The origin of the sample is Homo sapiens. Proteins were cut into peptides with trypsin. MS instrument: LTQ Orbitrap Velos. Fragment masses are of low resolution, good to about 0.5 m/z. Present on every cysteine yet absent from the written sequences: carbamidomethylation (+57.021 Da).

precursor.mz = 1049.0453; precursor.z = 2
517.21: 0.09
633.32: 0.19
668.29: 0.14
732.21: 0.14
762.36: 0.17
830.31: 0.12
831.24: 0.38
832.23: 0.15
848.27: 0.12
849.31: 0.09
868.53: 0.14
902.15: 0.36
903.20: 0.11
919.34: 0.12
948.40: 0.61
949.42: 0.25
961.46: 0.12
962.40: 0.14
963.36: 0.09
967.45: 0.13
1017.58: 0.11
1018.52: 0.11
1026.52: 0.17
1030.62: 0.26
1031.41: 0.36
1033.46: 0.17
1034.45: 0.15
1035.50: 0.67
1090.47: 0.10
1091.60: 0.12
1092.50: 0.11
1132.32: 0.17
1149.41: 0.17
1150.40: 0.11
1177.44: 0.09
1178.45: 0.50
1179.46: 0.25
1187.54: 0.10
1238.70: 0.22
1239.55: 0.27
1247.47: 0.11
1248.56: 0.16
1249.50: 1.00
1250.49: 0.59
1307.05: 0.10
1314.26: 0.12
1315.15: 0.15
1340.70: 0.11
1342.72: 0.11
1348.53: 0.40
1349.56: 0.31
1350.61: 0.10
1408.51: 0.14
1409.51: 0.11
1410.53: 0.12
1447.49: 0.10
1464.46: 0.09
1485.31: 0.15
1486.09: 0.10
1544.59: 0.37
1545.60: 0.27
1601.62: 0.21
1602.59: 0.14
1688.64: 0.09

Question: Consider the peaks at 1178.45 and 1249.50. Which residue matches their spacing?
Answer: gap=71.05; residue=alanine (A); residue mass=71.04

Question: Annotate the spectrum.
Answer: 633.32 -> y6; 762.36 -> y7; 948.40 -> y8; 1178.45 -> y10; 1249.50 -> y11; 1348.53 -> y12; 1544.59 -> y14; 1601.62 -> y15; 1688.64 -> y16; 967.45 -> y18++; 848.27 -> b8; 919.34 -> b9; 1149.41 -> b11; 1464.46 -> b13; 732.21 -> b7-NH3; 830.31 -> b8-H2O; 831.24 -> b8-NH3; 1132.32 -> b11-NH3; 902.15 -> y17++ or b9-NH3; 1447.49 -> b13-NH3 or y13; 832.23 -> b8-NH3 13C; 849.31 -> b8 13C; 949.42 -> y8 13C; 1150.40 -> b11 13C; 1179.46 -> y10 13C; 1250.49 -> y11 13C; 1349.56 -> y12 13C; 1545.60 -> y14 13C; 1602.59 -> y15 13C

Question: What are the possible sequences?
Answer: YMNSGPVVAMVWEGLNVVK[+4.0251]
Confidence in the match: 99%
Not ruled out: none close